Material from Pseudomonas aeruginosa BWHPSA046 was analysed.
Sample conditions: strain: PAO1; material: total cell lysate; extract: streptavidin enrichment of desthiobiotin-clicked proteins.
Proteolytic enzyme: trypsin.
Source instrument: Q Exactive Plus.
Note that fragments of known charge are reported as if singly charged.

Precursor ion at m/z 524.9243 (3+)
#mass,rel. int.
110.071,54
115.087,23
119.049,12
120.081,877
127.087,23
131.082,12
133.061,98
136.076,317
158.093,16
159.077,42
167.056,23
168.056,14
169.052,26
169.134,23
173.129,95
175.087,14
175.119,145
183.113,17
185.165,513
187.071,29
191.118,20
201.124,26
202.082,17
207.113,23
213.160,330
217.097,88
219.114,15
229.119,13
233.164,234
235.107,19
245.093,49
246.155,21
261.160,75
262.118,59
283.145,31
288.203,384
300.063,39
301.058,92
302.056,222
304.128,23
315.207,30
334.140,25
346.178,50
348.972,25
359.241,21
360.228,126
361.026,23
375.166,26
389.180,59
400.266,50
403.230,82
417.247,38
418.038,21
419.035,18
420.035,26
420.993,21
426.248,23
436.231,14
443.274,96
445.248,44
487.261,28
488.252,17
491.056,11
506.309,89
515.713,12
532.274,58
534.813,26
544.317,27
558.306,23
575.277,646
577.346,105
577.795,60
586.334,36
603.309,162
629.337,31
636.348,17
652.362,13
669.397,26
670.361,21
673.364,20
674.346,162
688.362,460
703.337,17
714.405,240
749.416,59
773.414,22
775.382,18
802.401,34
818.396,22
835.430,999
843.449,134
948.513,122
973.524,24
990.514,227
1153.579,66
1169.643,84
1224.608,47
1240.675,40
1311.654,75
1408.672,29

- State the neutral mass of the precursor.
  By the relation M = (m/z − 1.00728) × 3, M is 1571.751 Da.

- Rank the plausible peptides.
  FNSAYFEHAFLAR [high]

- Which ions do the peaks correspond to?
  imm. H (110.071); imm. F (120.081); imm. Y (136.076); y1-NH3 (158.093); y1 (175.119); b2-NH3 (245.093); y2 (246.155); b2 (262.118); y3 (359.241); y4 (506.309); y5 (577.346); y6 (714.405); y7 (843.449); y8 (990.514); y9 (1153.579); y10 (1224.608); y11 (1311.654); y12-NH3 (1408.672)

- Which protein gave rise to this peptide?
  Circularly permuted type 2 ATP-grasp protein (ALP65_01722, A0A069Q887), residues 223 to 235 (not unique: other genes encoding it, 4).

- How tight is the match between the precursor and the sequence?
  The calculated value is m/z 524.9246, and the resulting error is -0.7 ppm.

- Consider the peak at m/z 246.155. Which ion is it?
  Peak at m/z 246.155, assigned y2: the last 2 residues (AR), charge 1+.

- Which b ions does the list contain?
  b2.